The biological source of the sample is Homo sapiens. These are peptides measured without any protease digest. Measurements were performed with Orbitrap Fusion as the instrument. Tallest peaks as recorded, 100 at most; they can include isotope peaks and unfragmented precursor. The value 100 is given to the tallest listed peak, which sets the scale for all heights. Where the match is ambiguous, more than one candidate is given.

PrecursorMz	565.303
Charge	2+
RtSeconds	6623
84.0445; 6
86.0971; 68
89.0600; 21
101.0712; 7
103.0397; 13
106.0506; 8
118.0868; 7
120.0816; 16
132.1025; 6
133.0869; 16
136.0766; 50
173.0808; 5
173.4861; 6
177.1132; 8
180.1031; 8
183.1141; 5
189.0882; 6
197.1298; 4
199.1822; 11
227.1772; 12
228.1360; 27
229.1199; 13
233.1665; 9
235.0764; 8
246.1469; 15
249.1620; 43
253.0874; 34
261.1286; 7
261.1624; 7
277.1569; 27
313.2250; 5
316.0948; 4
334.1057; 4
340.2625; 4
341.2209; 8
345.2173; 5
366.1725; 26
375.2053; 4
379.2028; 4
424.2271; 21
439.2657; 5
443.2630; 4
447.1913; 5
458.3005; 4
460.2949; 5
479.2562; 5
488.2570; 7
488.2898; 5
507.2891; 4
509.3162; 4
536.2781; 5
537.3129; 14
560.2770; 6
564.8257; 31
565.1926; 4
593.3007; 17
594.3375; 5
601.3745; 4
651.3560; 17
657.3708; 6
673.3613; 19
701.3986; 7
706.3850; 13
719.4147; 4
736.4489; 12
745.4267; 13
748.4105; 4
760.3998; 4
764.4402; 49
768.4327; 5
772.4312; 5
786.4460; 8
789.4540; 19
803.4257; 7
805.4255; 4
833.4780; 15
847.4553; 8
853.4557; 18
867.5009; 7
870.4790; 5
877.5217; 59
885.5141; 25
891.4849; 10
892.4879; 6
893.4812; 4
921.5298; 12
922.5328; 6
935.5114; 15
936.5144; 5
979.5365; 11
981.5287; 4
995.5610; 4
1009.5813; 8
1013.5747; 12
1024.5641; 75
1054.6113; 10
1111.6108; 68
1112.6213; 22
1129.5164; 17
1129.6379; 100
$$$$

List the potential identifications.
YLFLGGILM(ox)S (0.99)

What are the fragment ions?
* 86.0971 = imm(L/I)
* 106.0506 = y(1)
* 120.0816 = imm(F)
* 136.0766 = imm(Y)
* 189.0882 = y(2)-CH4SO
* 199.1822 = IL-CO internal
* 227.1772 = IL internal
* 228.1360 = LGG internal
* 233.1665 = LF-CO internal
* 235.0764 = y(2)-H2O
* 249.1620 = a(2)
* 253.0874 = y(2)
* 261.1286 = LM(ox) internal
* 261.1624 = LF internal
* 277.1569 = b(2)
* 341.2209 = LGGI internal
* 366.1725 = y(3)
* 375.2053 = FLGG internal
* 424.2271 = b(3)
* 479.2562 = y(4)
* 509.3162 = a(4)
* 536.2781 = y(5)
* 537.3129 = b(4)
* 593.3007 = y(6)
* 594.3375 = b(5)
* 651.3560 = b(6)
* 706.3850 = y(7)
* 736.4489 = a(7)
* 764.4402 = b(7)
* 789.4540 = y(8)-CH4SO
* 853.4557 = y(8)
* 877.5217 = b(8)
* 1024.5641 = b(9)

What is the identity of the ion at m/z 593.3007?
Peak at m/z 593.3007, assigned y(6): the last 6 residues (GGILMS), charge 1+.

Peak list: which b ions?
b2, b3, b4, b5, b6, b7, b8 and b9.

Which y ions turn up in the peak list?
y1, y2, y3, y4, y5, y6, y7 and y8.

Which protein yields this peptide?
Bax inhibitor 1 (TMBIM6, P55061), residues 140 to 149.